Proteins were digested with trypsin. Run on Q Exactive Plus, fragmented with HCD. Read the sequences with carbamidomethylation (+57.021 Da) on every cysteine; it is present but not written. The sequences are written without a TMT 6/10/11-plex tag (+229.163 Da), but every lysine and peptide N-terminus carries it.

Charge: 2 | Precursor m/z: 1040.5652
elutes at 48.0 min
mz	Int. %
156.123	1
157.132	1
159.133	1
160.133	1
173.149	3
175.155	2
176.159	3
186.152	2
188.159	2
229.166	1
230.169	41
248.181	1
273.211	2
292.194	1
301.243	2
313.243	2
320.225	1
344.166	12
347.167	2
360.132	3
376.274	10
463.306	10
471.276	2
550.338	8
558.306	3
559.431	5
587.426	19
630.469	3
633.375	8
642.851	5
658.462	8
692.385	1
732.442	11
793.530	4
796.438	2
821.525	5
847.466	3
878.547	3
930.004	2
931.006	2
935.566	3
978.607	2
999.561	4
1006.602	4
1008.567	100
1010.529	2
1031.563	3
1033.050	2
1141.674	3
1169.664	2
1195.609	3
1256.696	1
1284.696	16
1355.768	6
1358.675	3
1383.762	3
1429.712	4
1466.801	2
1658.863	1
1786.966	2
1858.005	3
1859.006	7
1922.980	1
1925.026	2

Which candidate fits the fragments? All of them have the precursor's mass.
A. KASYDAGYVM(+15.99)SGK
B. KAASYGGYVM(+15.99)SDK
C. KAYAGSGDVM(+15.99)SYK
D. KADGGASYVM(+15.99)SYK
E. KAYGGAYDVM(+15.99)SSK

Candidate E, KAYGGAYDVM(+15.99)SSK. The matched b and y ions number 3 for A, 5 for B, 4 for C, 3 for D and 15 for E.

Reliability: high
Assignments: 376.274 (y1 +K) | 463.306 (y2 +S) | 550.338 (y3 +S) | 796.438 (y5 +VM(+15.99)) | 587.426 (b1 +K) | 658.462 (b2 +A) | 821.525 (b3 +Y) | 878.547 (b4 +G) | 935.566 (b5 +G) | 1006.602 (b6 +A) | 1169.664 (b7 +Y) | 1284.696 (b8 +D) | 642.851 (b8++) | 1383.762 (b9 +V) | 692.385 (b9++) | 633.375 (y4-CH4SO) | 732.442 (y5-CH4SO) | 847.466 (y6-CH4SO) | 1010.529 (y7-CH4SO) | 1195.609 (y10-CH4SO) | 1358.675 (y11-CH4SO) | 1429.712 (y12-CH4SO) | 1466.801 (b10-CH4SO) | 559.431 (a1) | 630.469 (a2) | 793.530 (a3) | 978.607 (a6) | 1141.674 (a7) | 1256.696 (a8) | 1355.768 (a9) | 1008.567 (p-CH4SO++) | 1031.563 (p-H2O++) | 230.169 (cleaved tag)